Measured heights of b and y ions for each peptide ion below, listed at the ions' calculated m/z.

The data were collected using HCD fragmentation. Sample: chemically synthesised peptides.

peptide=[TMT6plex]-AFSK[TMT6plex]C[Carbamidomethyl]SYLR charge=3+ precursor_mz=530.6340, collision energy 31
175.119 759 y1
288.203 40 y2
301.207 100 b1
446.786 190 b4^2
448.276 50 b2
451.266 30 y3
526.802 130 b5^2
528.297 50 y6^2
535.308 20 b3
538.298 20 y4
570.318 470 b6^2
571.813 80 y7^2
645.347 240 y8^2
651.849 999 b7^2
698.329 30 y5
708.391 809 b8^2

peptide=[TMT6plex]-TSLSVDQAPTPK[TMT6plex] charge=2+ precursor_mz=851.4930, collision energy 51
331.218 719 b1
376.276 400 y1
418.250 999 b2
473.328 869 y2
531.334 470 b3
574.376 80 y3
618.366 500 b4
671.429 60 y4
717.434 70 b5
742.466 10 y5
832.461 330 b6
960.520 40 b7

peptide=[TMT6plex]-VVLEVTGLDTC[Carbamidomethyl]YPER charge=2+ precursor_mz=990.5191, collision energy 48
175.119 470 y1
304.162 30 y2
329.239 999 b1
401.214 180 y3
428.307 659 b2
541.391 270 b3
564.278 70 y4
670.434 400 b4
724.308 50 y5
769.502 90 b5
825.356 250 y6
870.550 30 b6
927.571 30 b7
940.383 30 y7
1310.604 20 y11

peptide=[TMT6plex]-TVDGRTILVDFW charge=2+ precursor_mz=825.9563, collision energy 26
205.097 44 y1
331.218 22 b1
352.166 33 y2
486.787 11 b7^2
543.329 33 b8^2
545.313 266 b3
592.864 100 b9^2
650.377 999 b10^2
679.345 11 y5
723.911 333 b11^2
972.568 22 b7
1085.652 11 b8
1106.599 311 y9
1184.720 44 b9
1221.626 33 y10
1299.747 55 b10
1320.695 33 y11
1446.815 11 b11

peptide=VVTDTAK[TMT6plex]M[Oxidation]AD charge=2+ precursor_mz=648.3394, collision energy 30
199.144 929 b2
300.192 210 b3
352.117 410 y3
441.234 300 y6^2
516.266 100 b5
546.302 140 b8^2
549.271 390 y8^2
581.821 140 b9^2
709.375 519 y4
780.412 440 y5
881.460 569 y6
944.561 170 b7
996.487 450 y7
1097.535 999 y8

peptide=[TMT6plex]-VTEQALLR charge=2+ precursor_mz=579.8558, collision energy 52
175.119 999 y1
288.203 110 y2
329.239 470 b1
401.287 60 y3
430.286 350 b2
472.324 50 y4
559.329 709 b3
600.383 80 y5
687.387 569 b4
729.425 30 y6
758.425 110 b5
830.473 30 y7

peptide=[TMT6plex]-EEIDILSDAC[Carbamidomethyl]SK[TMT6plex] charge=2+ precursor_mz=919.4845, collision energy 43
359.213 420 b1
376.276 180 y1
463.308 160 y2
488.255 619 b2
601.339 120 b3
623.338 120 y3
694.376 210 y4
716.366 999 b4
809.402 50 y5
829.450 150 b5
896.435 90 y6
942.535 70 b6
1009.519 50 y7
1029.567 10 b7
1122.603 30 y8
1144.594 50 b8
1215.631 10 b9
1237.630 10 y9

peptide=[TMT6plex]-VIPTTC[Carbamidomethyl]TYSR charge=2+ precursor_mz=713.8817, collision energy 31
175.119 100 y1
329.239 599 b1
442.323 609 b2
526.262 20 y4
640.423 20 b4
741.471 20 b5
787.340 20 y6
901.501 20 b6
985.441 999 y8
1002.549 60 b7
1098.525 410 y9
1165.612 20 b8
1252.645 60 b9